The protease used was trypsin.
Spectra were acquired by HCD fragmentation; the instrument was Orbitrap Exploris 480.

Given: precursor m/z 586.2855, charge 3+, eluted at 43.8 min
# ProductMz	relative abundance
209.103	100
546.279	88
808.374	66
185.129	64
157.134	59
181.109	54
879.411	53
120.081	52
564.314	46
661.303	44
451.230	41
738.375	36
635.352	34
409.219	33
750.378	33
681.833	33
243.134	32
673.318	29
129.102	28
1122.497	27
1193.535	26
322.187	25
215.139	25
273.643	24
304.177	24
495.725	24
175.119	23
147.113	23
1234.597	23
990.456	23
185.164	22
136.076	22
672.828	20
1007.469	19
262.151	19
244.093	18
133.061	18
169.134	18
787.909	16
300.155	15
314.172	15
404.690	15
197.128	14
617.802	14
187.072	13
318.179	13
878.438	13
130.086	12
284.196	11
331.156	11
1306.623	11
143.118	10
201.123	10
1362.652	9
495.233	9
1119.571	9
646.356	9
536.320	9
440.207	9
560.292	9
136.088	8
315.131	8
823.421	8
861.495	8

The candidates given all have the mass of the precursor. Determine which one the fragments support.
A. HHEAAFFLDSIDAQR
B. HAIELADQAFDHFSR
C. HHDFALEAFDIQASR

Candidate B.

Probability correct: 99%
Peak identities: 175.119 -> y1; 262.151 -> y2; 409.219 -> y3; 546.279 -> y4; 273.643 -> y4^2+; 661.303 -> y5; 331.156 -> y5^2+; 808.374 -> y6; 404.690 -> y6^2+; 879.411 -> y7; 440.207 -> y7^2+; 1007.469 -> y8; 1122.497 -> y9; 1193.535 -> y10; 1306.623 -> y11; 209.103 -> b2; 322.187 -> b3; 451.230 -> b4; 564.314 -> b5; 635.352 -> b6; 318.179 -> b6^2+; 750.378 -> b7; 878.438 -> b8; 495.233 -> y8-H2O^2+; 495.725 -> y8-NH3^2+; 304.177 -> b3-H2O; 181.109 -> a2; 536.320 -> a5; 157.134 -> int. AI-CO; 185.129 -> int. AI; 187.072 -> int. AD; 215.139 -> int. IE-CO; 243.134 -> int. IE; 244.093 -> int. DQ; 300.155 -> int. LAD; 314.172 -> int. AIE; 315.131 -> int. ADQ; 120.081 -> imm F